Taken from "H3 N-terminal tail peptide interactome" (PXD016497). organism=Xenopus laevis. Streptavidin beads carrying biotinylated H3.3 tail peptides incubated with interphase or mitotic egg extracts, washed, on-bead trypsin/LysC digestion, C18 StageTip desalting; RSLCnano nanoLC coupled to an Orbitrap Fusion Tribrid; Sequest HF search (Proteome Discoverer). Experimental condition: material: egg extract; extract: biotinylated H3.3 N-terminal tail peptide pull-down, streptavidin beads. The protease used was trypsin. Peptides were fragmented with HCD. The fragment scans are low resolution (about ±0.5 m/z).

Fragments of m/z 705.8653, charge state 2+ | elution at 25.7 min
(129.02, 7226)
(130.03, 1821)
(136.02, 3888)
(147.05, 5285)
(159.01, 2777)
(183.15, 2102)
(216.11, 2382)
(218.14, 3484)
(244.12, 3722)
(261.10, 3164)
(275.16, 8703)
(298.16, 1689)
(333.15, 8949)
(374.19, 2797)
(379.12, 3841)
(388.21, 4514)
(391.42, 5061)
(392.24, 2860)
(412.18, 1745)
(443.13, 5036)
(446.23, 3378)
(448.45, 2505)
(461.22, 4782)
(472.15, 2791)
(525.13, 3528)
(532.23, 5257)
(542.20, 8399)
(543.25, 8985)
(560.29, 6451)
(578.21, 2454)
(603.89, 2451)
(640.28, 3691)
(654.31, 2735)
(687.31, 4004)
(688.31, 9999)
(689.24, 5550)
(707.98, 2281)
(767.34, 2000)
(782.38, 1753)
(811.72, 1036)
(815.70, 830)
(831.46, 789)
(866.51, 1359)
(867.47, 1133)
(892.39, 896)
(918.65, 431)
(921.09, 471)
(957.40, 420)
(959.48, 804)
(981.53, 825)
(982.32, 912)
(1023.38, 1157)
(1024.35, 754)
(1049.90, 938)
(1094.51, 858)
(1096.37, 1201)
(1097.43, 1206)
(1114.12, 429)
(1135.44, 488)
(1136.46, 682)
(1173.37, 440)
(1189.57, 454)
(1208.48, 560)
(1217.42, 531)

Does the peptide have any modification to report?
None.

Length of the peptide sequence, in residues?
12 residues.

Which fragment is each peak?
y1-H2O = 129.02; y1 = 147.05; a2 = 159.01; y2 = 275.16; b3-NH3 = 298.16; y3 or b4-H2O = 412.18; y4 = 525.13; y10-H2O++ = 603.89; y5 = 654.31; y6 = 767.34; y7 = 866.51; y8 = 981.53; b9-NH3 = 982.32; y9 = 1096.37; b10 = 1136.46

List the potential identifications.
VSQDDVLELHQK [99%]